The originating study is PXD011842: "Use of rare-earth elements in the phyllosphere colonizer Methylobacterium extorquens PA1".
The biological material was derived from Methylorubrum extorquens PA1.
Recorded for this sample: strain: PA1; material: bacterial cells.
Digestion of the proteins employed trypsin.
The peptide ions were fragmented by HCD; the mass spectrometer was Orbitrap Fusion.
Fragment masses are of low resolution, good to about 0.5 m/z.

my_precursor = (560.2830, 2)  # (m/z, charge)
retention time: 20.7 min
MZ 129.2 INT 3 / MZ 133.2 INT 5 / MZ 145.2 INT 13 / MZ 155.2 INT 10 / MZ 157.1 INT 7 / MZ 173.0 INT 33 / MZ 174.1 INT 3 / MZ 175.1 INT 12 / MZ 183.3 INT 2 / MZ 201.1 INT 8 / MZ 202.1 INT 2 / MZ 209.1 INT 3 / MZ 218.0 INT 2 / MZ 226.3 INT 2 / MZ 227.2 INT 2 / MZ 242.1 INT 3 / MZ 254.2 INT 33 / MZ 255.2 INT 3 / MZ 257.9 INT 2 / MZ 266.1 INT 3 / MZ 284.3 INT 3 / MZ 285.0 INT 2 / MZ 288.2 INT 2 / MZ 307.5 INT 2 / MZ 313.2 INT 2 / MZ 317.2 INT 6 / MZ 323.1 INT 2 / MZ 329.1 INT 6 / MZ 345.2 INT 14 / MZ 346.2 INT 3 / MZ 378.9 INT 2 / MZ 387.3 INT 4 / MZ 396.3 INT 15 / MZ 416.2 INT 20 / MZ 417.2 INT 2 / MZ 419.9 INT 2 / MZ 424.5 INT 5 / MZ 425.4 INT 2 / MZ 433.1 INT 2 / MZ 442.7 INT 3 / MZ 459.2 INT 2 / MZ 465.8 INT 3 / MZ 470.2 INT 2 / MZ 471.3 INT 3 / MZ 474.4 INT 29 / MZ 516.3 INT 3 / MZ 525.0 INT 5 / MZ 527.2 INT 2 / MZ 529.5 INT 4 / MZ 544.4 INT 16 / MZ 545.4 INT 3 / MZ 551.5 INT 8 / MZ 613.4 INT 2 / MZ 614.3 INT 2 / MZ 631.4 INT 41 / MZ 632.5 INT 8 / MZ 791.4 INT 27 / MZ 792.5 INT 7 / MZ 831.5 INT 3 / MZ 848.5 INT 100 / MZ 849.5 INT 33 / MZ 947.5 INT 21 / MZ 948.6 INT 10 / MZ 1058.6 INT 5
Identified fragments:
- 175.1: y(1)
- 288.2: y(2)
- 345.2: y(3)
- 416.2: y(4)
- 544.4: y(5)
- 631.4: y(6)
- 791.4: y(7)
- 396.3: y(7)^2
- 848.5: y(8)
- 947.5: y(9)
- 474.4: y(9)^2
- 525.0: y(10)^2
- 173.0: b(2)
- 329.1: b(4)
- 157.1: y(1)-H2O
- 613.4: y(6)-H2O
- 831.5: y(8)-NH3
- 155.2: b(2)-H2O
- 254.2: b(3)-H2O
- 471.3: b(5)-H2O
- 145.2: a(2)
- 551.5: prec-H2O^2
- 417.2: y(4) isotope
- 545.4: y(5) isotope
- 632.5: y(6) isotope
- 792.5: y(7) isotope
- 849.5: y(8) isotope
- 948.6: y(9) isotope
Top candidate: ATVGC[Carbamidomethyl]SQAGLR (0.99)
PTMs: carbamidomethylation on C5
Elemental formula: C44H78N16O16S
Theoretical neutral mass: 1118.5502 Da
Error: +1.1 ppm
Cleavages seen: 10 of 10
Observed mass: 1118.551 Da
Stretches of unproven order: none